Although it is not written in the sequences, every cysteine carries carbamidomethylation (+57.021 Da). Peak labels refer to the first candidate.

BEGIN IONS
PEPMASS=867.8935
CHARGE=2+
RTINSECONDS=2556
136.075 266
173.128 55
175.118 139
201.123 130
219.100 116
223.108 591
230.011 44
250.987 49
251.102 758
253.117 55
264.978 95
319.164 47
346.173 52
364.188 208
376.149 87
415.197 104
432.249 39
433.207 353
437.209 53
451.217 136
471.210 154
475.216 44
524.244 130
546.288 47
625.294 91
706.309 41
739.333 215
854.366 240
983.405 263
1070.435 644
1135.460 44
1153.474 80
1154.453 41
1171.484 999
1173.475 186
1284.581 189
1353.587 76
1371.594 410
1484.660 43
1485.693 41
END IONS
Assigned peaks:
y10: 1171.484
b2: 251.102
y9: 1070.435
a2: 223.108
y12: 1371.594
b4-H2O: 433.207
imm(Y): 136.075
y8: 983.405
y7: 854.366
y6: 739.333
b3: 364.188
y11: 1284.581
y1: 175.118
b4: 451.217
internal LS: 201.123
y4: 524.244
y5: 625.294
y10-H2O: 1153.474
y12-H2O: 1353.587
internal LS-CO: 173.128
y3: 437.209
b3-H2O: 346.173
b5-H2O: 546.288
y13: 1484.660
y10-NH3: 1154.453
Peptide matches:
  SYLSLTSEDNTSFDR (almost certain)
Mods: none
Theoretical neutral mass: 1733.7744 Da
Mass error: -1.1 ppm
Intensity explained: 84%
Backbone bonds with an ion: 12 of 14
Protein: Src-like-adapter (SLA, Q13239)
Organism: Homo sapiens
Measured neutral mass: 1733.772 Da
Order not shown by the fragments: S1-Y2, F13-D14

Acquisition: The sample originates from Homo sapiens. Fragmented by HCD.